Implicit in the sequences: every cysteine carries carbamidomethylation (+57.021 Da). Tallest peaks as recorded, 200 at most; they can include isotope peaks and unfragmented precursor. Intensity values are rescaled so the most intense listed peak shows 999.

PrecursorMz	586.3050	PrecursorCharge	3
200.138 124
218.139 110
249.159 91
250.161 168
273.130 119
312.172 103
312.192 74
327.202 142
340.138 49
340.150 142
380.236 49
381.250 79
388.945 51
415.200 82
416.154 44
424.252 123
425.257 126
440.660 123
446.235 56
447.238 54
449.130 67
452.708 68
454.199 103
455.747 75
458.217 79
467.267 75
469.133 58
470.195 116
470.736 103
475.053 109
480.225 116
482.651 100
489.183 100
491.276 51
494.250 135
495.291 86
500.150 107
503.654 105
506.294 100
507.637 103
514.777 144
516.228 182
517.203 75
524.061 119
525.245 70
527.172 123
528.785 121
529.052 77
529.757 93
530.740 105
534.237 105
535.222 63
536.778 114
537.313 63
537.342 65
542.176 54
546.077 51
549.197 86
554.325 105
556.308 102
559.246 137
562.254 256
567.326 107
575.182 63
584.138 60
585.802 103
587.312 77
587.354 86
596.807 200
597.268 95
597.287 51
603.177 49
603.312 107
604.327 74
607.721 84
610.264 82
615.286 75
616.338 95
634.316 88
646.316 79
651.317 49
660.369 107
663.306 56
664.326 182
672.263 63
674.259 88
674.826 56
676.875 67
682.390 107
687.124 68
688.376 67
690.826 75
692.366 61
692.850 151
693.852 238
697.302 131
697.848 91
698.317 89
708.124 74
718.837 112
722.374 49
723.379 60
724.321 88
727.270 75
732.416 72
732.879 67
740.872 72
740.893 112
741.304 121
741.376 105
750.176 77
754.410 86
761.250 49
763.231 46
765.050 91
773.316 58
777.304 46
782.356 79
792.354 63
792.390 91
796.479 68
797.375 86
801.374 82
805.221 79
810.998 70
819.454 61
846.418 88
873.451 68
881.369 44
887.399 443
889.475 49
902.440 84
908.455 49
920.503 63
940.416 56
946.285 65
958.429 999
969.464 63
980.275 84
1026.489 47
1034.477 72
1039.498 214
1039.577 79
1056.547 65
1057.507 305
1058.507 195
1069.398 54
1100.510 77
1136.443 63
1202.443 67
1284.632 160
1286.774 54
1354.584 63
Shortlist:
1) YLPVNIVASHTHYDK, 0.90
Mods: none
Theoretical neutral mass: 1755.8944 Da
Precursor error: -0.7 ppm
Bond coverage: 7 of 14
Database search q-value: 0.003
Order taken from the database: Y1-L2, P3-V4, N5-I6, S9-H10, H12-K15
Interpreted peaks: 562.254 -> y4+, 663.306 -> y5+, 887.399 -> y7+, 958.429 -> y8+, 1057.507 -> y9+, 1284.632 -> y11+, 740.872 -> y13++, 494.250 -> y13+++, 782.356 -> y6-H2O+, 940.416 -> y8-H2O+, 1039.498 -> y9-H2O+, 634.316 -> y11-NH3++, 682.390 -> b6-H2O+, 797.375 -> b14-NH3++, 249.159 -> a2+, 327.202 -> VNI internal, 416.154 -> HYD internal, 424.252 -> LPVN internal, 517.203 -> THYD internal, 741.376 -> y13++ 13C, 1058.507 -> y9+ 13C

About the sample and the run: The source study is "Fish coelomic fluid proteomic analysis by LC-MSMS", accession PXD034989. The digesting enzyme was trypsin. The measurements were made on timsTOF Pro.